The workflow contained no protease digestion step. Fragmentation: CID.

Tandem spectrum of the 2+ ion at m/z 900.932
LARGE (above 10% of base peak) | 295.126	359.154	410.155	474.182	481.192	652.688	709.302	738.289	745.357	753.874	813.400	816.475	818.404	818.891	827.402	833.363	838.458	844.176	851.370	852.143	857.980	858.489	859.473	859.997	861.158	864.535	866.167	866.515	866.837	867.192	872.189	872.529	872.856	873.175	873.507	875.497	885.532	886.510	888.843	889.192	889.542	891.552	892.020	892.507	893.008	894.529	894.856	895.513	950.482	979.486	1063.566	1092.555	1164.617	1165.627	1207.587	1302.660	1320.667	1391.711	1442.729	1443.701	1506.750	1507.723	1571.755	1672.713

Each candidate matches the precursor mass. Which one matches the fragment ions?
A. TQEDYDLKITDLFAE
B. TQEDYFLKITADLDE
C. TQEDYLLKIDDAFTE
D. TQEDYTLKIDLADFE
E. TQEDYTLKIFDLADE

(D)
Matched b and y ions by option: 7 for A, 6 for B, 6 for C, 21 for D and 13 for E.

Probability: 99%
Fragment matches:
* 295.126 = y2
* 410.155 = y3
* 481.192 = y4
* 709.302 = y6
* 950.482 = y8
* 1063.566 = y9
* 1164.617 = y10
* 1442.729 = y12
* 1571.755 = y13
* 359.154 = b3
* 474.182 = b4
* 738.289 = b6
* 851.370 = b7
* 979.486 = b8
* 1092.555 = b9
* 1207.587 = b10
* 1320.667 = b11
* 1391.711 = b12
* 1506.750 = b13
* 753.874 = b13^2
* 827.402 = b14^2
* 833.363 = b7-H2O
* 1302.660 = b11-H2O
* 745.357 = b13-NH3^2
* 818.404 = b14-H2O^2
* 818.891 = b14-NH3^2
* 1165.627 = y10 isotope